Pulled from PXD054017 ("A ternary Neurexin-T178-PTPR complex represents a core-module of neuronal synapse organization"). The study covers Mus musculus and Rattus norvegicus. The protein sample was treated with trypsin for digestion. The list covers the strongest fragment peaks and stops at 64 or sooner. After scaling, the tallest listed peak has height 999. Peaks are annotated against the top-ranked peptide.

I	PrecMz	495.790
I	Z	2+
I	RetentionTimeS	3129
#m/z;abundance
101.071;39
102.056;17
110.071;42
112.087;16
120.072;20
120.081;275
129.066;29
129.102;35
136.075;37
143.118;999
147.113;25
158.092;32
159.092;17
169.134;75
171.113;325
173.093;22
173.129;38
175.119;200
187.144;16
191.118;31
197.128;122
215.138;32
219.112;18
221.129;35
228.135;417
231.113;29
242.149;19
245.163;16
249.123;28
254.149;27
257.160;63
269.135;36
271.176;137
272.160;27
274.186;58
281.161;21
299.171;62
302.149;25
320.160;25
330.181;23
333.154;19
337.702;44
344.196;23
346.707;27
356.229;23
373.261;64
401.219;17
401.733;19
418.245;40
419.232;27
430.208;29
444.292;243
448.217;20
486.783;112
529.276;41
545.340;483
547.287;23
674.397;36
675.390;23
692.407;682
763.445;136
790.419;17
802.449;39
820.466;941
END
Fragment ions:
175.119  y1+
274.186  y2+
444.292  y4+
545.340  y5+
692.407  y6+
346.707  y6++
763.445  y7+
820.466  y8+
171.113  b2+
228.135  b3+
299.171  b4+
547.287  b6+
158.092  y1-NH3+
257.160  y2-NH3+
356.229  y3-NH3+
674.397  y6-H2O+
337.702  y6-H2O++
802.449  y8-H2O+
401.733  y8-H2O++
281.161  b4-H2O+
529.276  b6-H2O+
143.118  a2+
271.176  a4+
486.783  p-H2O++
101.071  int(GA-CO)
129.066  int(GA)
173.093  int(TA)
191.118  int(AF-CO)
219.112  int(AF)
221.129  int(FT-CO)
231.113  int(FT-H2O)
242.149  int(LGA)
249.123  int(FT)
254.149  int(TAV-H2O)
272.160  int(TAV)
302.149  int(AFT-H2O)
320.160  int(AFT)
112.087  immonium R-NH3
120.081  immonium F
Candidate: GLGAFTAVVR
Reliability: 99%
Modified residues: none; Elemental formula: C45H75N13O12; Theoretical neutral mass: 989.5658 Da; Precursor neutral mass: 989.565 Da; Termini: one end was not made by the enzyme